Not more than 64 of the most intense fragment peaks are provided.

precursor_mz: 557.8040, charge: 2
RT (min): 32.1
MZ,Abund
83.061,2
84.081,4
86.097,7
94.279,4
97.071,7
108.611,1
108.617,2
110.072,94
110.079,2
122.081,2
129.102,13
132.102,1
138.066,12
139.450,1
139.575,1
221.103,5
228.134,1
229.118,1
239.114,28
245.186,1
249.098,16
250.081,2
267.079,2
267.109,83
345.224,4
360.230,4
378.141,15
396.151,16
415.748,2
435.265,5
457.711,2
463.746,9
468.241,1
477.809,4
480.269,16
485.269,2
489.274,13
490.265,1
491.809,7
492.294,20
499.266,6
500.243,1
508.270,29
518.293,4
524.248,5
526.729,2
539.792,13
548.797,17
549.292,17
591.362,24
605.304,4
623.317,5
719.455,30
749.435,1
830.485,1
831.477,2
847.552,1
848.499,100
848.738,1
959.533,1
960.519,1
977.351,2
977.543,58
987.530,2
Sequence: HEEKVFRAV
ID confidence: very strong, 99%
Modifications: none; Theoretical neutral mass: 1113.5931 Da; Intensity explained: 81%; Bond coverage: 8 of 8; Protein match: Coatomer subunit delta (ARCN1, P48444); Location: 139-147; Order not fixed by the main ion series: none
Ions assigned: y3 (345.224), y4 (492.294), y5 (591.362), y6 (719.455), y6++ (360.230), y7 (848.499), y8 (977.543), y8++ (489.274), b2 (267.109), b3 (396.151), b4 (524.248), b5 (623.317), b7++ (463.746), b8++ (499.266), y7-H2O (830.485), y7-NH3 (831.477), y7-H2O++ (415.748), y8-H2O (959.533), y8-NH3 (960.519), y8-H2O++ (480.269), b2-H2O (249.098), b3-H2O (378.141), b5-H2O (605.304), b8-H2O++ (490.265), a2 (239.114), parent-H2O++ (548.797), parent-NH3++ (549.292), immonium K-NH3 (84.081), immonium H (110.072)

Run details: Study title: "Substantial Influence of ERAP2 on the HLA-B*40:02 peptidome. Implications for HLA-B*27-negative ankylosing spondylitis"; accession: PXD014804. The specimen is from Homo sapiens. Recorded for this sample: strain: HMy2.C1R transfected with HLA-B*40:02; material: B lymphoblastoid cells; extract: HLA class I-bound peptides (W6/32 immunoaffinity, acid elution). Measurement was carried out with no protease digestion. The mass spectrometer used was Q Exactive, with HCD as the fragmentation method.